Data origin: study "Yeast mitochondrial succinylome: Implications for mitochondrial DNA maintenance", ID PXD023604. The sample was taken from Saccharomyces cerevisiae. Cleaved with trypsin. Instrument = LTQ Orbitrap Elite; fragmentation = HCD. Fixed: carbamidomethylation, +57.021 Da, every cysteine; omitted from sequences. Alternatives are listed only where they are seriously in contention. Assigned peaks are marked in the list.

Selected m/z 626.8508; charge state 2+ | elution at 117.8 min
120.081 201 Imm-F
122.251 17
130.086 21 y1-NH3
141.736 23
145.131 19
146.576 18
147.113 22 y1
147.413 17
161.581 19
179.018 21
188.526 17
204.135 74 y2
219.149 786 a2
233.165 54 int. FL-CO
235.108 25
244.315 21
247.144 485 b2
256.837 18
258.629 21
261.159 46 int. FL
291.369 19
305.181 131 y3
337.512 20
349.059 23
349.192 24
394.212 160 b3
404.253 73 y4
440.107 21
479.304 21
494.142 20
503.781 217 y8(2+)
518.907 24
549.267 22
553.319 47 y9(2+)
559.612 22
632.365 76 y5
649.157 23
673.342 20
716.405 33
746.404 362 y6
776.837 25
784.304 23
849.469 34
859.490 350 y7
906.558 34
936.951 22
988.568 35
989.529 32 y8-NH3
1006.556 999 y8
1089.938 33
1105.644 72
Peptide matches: {"FVFLNK[Succinyl]VTGK": 0.90}
Elemental formula: C60H93N13O16
Precursor mass error: +0.6 ppm
Protein match: Branched-chain-amino-acid aminotransferase, mitochondrial (BAT1, P38891)
Peptide ends: one end was not made by the enzyme
Order not shown by the fragments: none